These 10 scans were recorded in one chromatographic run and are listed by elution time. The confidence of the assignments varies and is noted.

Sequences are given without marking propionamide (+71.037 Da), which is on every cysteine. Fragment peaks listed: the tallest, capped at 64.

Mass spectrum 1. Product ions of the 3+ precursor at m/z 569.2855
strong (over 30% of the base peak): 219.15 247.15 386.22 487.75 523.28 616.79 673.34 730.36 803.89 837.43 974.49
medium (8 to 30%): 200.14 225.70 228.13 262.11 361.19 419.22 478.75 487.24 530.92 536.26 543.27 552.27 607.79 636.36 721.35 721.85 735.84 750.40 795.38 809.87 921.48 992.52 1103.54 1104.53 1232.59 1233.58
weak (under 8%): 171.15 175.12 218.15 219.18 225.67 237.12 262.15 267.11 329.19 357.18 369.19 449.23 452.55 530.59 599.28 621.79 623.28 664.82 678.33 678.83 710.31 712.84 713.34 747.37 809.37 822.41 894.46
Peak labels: no assignments
Best match: no peptide assigned

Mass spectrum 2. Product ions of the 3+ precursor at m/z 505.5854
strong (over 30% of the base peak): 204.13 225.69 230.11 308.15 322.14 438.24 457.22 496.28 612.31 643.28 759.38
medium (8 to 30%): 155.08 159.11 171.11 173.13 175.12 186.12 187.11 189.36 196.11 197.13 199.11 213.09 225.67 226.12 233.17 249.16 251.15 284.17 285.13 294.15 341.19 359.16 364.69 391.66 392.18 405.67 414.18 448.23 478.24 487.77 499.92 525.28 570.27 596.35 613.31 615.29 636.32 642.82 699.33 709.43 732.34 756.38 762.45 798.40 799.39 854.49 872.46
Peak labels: [(186.12, "y2-H2O"), (187.11, "y2-NH3"), (204.13, "y2"), (226.12, "b2-H2O"), (251.15, "int. HL"), (285.13, "int. FH"), (322.14, "b5^2"), (341.19, "y3"), (359.16, "b3"), (438.24, "y4"), (499.92, "parent-NH3^3"), (525.28, "y5"), (612.31, "y6"), (615.29, "a5"), (636.32, "y11^2"), (643.28, "b5"), (756.38, "b6"), (759.38, "y7"), (872.46, "y8")]
Best match: (fo)-SKDFHLFSSPHGK (confidence 90%)

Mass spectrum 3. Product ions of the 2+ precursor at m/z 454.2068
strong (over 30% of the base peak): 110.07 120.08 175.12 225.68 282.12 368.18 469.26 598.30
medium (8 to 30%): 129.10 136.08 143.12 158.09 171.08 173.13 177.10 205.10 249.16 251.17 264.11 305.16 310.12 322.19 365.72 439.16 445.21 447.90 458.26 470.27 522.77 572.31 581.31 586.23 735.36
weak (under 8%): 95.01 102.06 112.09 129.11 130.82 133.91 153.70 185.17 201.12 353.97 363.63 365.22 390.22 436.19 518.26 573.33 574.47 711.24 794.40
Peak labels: [(102.06, "Imm-E"), (110.07, "Imm-H"), (112.09, "Imm-R-NH3"), (120.08, "Imm-F"), (129.11, "Imm-R"), (158.09, "y1-NH3"), (175.12, "y1"), (282.12, "a3"), (305.16, "y2-NH3"), (310.12, "b3"), (322.19, "y2"), (368.18, "y5^2"), (439.16, "b4"), (445.21, "parent-H2O^2"), (469.26, "y3"), (586.23, "b5"), (598.30, "y4"), (735.36, "y5")]
Best match: (fo)-GSHEFFR (confidence 90%)

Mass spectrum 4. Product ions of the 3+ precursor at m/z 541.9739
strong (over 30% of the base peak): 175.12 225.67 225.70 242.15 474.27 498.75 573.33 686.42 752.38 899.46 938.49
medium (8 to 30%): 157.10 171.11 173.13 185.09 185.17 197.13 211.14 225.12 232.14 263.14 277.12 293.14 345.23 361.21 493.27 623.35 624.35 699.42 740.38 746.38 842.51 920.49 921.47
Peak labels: [(157.10, "b1"), (175.12, "y1"), (232.14, "y2"), (345.23, "y3"), (474.27, "y4"), (573.33, "y5"), (686.42, "y6"), (740.38, "b7"), (920.49, "b9-H2O"), (921.47, "b9-NH3"), (938.49, "b9")]
Best match: (fo)-KAPQVSTPTLVEIGR (confidence 85%); or something else (confidence 15%)

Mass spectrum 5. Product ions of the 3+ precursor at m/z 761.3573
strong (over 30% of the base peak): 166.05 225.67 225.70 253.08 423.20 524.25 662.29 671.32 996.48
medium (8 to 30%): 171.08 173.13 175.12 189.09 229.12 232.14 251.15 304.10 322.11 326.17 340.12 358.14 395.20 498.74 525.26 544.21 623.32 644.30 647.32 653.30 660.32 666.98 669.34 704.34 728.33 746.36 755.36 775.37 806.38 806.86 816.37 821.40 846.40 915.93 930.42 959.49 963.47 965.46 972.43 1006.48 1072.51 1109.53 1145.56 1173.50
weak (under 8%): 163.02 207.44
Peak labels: [(166.05, "y1"), (189.09, "y2-CH4SO"), (229.12, "int. DI"), (251.15, "int. IH"), (253.08, "y2"), (322.11, "y3-H2O"), (326.17, "int. PLD"), (340.12, "y3"), (395.20, "a4"), (423.20, "b4"), (498.74, "b9^2"), (524.25, "b5"), (647.32, "b12-NH3^2"), (653.30, "b6-H2O"), (671.32, "b6"), (755.36, "parent-H2O^3"), (806.38, "y15^2"), (930.42, "y17^2"), (963.47, "b18-NH3^2"), (972.43, "y9"), (996.48, "b9"), (1006.48, "b19-H2O^2"), (1173.50, "y11")]
Best match: GDIHTFPLDLSNSAHHSLSSM(ox) (confidence 90%)

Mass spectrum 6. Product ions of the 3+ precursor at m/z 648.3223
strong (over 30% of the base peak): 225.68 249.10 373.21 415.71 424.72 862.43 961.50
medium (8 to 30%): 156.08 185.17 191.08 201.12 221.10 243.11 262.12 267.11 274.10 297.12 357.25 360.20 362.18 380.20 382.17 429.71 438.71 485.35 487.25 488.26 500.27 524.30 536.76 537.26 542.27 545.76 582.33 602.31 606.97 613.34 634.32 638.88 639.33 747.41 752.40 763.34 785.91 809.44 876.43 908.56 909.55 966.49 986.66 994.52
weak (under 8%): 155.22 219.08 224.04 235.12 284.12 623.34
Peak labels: no assignments
Best match: no reliable match

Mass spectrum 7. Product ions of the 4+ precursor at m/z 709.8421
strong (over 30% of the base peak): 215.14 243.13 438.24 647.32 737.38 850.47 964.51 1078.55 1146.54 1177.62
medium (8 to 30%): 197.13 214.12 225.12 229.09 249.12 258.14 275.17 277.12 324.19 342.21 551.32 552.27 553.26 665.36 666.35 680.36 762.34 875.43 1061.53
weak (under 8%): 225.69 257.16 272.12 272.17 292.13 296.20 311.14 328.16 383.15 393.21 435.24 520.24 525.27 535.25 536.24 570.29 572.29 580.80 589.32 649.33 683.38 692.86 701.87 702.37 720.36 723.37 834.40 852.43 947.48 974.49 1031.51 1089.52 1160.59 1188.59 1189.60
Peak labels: [(214.12, "b2"), (257.16, "a3"), (438.24, "b5-NH3"), (552.27, "b6-H2O"), (553.26, "b6-NH3"), (570.29, "b6"), (665.36, "b7-H2O"), (666.35, "b7-NH3"), (683.38, "b7"), (1061.53, "y8")]
Best match: NVAGLDLLSSVDASTSDEIQPSCMRR as its M+1 isotope (confidence 30%); or something else (confidence 70%)

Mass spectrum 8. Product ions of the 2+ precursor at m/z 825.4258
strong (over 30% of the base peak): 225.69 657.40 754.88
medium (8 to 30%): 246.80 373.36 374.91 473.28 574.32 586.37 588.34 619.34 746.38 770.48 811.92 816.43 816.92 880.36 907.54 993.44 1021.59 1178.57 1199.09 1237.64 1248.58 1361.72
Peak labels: [(473.28, "y4"), (586.37, "y5"), (619.34, "y11^2"), (657.40, "y6"), (746.38, "y13-NH3^2"), (754.88, "y13^2"), (770.48, "y7"), (816.43, "parent-H2O^2"), (816.92, "parent-NH3^2"), (880.36, "b7"), (907.54, "y8"), (993.44, "b8"), (1021.59, "y9"), (1237.64, "y11"), (1248.58, "b11")]
Best match: (fo)-LPCSENHLALALNR (confidence 90%)

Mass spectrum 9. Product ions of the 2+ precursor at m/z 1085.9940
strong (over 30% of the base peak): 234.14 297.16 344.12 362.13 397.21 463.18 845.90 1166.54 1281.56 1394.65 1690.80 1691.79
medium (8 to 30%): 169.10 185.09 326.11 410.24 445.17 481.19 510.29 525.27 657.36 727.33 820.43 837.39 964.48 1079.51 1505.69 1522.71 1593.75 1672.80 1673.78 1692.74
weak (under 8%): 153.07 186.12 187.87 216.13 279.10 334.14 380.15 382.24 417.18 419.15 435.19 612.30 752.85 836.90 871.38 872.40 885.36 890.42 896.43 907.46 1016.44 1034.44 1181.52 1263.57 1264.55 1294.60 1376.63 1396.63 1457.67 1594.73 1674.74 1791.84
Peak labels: [(169.10, "int. PA"), (216.13, "y2-H2O"), (234.14, "y2"), (279.10, "b2"), (297.16, "int. PAQ"), (362.13, "b3-H2O"), (380.15, "b3"), (397.21, "y3"), (410.24, "int. PAQL"), (463.18, "b4-H2O"), (481.19, "b4"), (510.29, "y4"), (525.27, "int. PAQLD"), (612.30, "int. PAQLDS"), (657.36, "y5"), (752.85, "y13-H2O^2"), (820.43, "y6"), (836.90, "y15-H2O^2"), (837.39, "y15-NH3^2"), (845.90, "y15^2"), (890.42, "b8"), (896.43, "y16^2"), (907.46, "y7"), (964.48, "y8"), (1079.51, "y9"), (1166.54, "y10"), (1281.56, "y11"), (1376.63, "y12-H2O"), (1394.65, "y12"), (1505.69, "y13-NH3"), (1522.71, "y13"), (1593.75, "y14"), (1672.80, "y15-H2O"), (1673.78, "y15-NH3"), (1690.80, "y15"), (1791.84, "y16")]
Best match: (fo)-YSTTPAQLDSDGSYFLYSK (confidence 85%); or something else (confidence 15%)

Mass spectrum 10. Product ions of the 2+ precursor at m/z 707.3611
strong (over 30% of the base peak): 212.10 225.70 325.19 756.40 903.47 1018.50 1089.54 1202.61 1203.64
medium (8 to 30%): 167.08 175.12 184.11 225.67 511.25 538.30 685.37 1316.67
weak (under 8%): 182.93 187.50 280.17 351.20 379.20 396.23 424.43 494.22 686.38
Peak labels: [(175.12, "y1"), (184.11, "a2"), (212.10, "b2"), (325.19, "b3"), (379.20, "b4-NH3"), (396.23, "b4"), (511.25, "b5"), (538.30, "y4"), (685.37, "y5"), (756.40, "y6"), (903.47, "y7"), (1018.50, "y8"), (1089.54, "y9"), (1202.61, "y10"), (1316.67, "y11")]
Best match: PNLADFAFSLYR (confidence 99%)

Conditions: Peptides were generated by digestion with trypsin. The instrument was Orbitrap Exploris 240, and the fragmentation method was HCD.